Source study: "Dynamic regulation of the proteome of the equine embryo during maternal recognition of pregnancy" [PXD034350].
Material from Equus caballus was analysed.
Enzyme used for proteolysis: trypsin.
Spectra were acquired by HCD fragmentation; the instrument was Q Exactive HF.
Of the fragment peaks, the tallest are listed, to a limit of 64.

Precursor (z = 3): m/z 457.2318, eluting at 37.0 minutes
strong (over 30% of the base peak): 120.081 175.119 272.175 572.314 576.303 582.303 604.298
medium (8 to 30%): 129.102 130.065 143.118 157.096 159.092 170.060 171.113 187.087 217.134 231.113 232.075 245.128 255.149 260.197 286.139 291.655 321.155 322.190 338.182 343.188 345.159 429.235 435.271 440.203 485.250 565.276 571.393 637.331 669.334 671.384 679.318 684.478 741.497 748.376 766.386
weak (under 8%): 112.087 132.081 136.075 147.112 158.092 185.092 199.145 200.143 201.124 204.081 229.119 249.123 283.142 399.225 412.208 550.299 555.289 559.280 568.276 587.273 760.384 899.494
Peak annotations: 120.081: Imm-F | 582.303: y4 | 604.298: b4 | 576.303: a4 | 175.119: y1 | 485.250: y3 | 159.092: Imm-W | 669.334: y5 | 766.386: y6 | 429.235: a3 | 291.655: y4++ | 748.376: y6-H2O | 338.182: y2 | 321.155: y2-NH3 | 565.276: y4-NH3 | 217.134: FP-CO internal | 245.128: FP internal | 440.203: b3-NH3 | 343.188: b2 | 157.096: PS-CO internal | 283.142: y4-NH3++ | 185.092: PS internal | 229.119: b3++ | 136.075: Imm-Y | 112.087: Imm-R-NH3 | 158.092: y1-NH3 | 587.273: b4-NH3
Proposed peptide: RWNFPSPFYR
Conf.: confident, 99%
Calculated mass: 1368.6727 Da | Explained intensity: 55% | Backbone bonds with an ion: 8 of 9 | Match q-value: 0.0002 | From protein: Tartrate-resistant acid phosphatase type 5 (ACP5, F6WFF6) | Residues: 129-138 | Protein's organism: Equus caballus | Neutral mass: 1368.674 Da | Stretches of unproven order: R1-W2